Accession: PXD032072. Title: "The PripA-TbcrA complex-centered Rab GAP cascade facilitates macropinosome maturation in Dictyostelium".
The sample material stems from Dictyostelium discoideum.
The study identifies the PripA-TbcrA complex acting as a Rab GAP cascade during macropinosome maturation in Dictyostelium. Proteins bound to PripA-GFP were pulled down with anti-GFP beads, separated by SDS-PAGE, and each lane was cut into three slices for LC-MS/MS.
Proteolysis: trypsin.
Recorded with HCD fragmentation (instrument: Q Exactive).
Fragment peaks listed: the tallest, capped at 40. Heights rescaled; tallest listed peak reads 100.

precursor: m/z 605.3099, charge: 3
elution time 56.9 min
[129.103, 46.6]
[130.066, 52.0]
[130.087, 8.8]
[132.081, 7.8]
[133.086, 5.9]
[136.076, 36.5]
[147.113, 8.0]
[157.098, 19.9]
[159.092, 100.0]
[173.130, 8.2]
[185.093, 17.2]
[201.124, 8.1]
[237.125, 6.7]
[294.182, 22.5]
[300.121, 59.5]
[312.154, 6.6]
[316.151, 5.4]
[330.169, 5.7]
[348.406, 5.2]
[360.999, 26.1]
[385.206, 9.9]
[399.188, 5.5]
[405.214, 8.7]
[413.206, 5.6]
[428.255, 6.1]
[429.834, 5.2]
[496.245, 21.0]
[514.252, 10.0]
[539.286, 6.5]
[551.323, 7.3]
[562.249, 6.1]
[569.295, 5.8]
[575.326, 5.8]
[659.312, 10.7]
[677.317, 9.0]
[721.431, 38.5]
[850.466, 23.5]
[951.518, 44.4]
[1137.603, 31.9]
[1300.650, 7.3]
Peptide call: PSDLTYWTEGLKEFK
ID confidence: 99%
Could also be: nothing close
Mods: none | Elemental formula: C85H124N18O26 | Theoretical neutral mass: 1812.8934 Da | Precursor error: +8.0 ppm | Share of listed intensity explained: 78% | Protein match: PH domain-containing protein DDB_G0275795 (DDB_G0275795, Q1ZXL0) | Observed mass: 1812.908 Da
Ion assignments:
y1: 147.113
y2: 294.182
y4: 551.323
y6: 721.431
y7: 850.466
y8: 951.518
y9: 1137.603
y9++: 569.295
y10: 1300.650
b2: 185.093
b3: 300.121
b4: 413.206
b5: 514.252
b6: 677.317
y1-H2O: 129.103
y1-NH3: 130.087
y3-H2O: 405.214
b5-H2O: 496.245
b6-H2O: 659.312
a2: 157.098
int DLT-H2O: 312.154
int SDL: 316.151
int DLT: 330.169
int EGLK: 428.255
imm(Y): 136.076
imm(W): 159.092